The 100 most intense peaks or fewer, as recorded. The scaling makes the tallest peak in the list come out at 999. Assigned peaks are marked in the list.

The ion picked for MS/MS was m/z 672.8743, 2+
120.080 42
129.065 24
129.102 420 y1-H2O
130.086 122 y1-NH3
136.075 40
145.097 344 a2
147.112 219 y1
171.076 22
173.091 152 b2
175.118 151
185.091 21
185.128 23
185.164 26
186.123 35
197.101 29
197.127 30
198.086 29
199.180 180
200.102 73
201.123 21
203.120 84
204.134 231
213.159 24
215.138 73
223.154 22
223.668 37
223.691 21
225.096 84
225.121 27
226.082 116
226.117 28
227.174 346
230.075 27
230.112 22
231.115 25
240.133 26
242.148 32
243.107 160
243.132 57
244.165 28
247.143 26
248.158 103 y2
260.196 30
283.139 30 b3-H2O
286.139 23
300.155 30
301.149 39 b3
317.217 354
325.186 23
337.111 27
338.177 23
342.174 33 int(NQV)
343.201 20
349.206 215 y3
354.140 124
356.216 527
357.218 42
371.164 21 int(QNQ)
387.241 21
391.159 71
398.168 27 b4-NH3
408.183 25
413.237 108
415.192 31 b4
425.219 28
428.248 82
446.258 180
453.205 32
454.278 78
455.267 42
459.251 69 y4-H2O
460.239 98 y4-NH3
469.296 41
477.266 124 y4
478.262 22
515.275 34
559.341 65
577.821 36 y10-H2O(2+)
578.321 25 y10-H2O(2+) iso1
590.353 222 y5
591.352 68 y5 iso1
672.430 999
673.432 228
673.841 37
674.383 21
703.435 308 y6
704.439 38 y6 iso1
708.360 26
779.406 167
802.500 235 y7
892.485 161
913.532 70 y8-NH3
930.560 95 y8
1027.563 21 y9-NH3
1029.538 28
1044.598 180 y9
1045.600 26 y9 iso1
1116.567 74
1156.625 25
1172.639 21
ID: TAQNQVLLQTTK [confident]
Modifications: none; Calculated mass: 1343.7409 Da; Precursor mass error: -5.1 ppm; Matched intensity: 36%; Cleavages seen: 10 of 11; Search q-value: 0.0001; Protein's organism: Mus musculus; Stretches of unproven order: T1-A2
Probable second peptide in the scan: MVSHLAEEFKR (2+, m/z 673.84): y1 175.12, b2 231.12, y5 708.36, y6 779.41, y7 892.49, y8 1029.54

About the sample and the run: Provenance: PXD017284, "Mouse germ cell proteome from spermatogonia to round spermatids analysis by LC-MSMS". In terms of species, the sample is from Mus musculus. Sample details: material: male germ cells; fraction: fraction 3. Protease for the digest: trypsin. Spectra were recorded on Q Exactive HF using HCD fragmentation.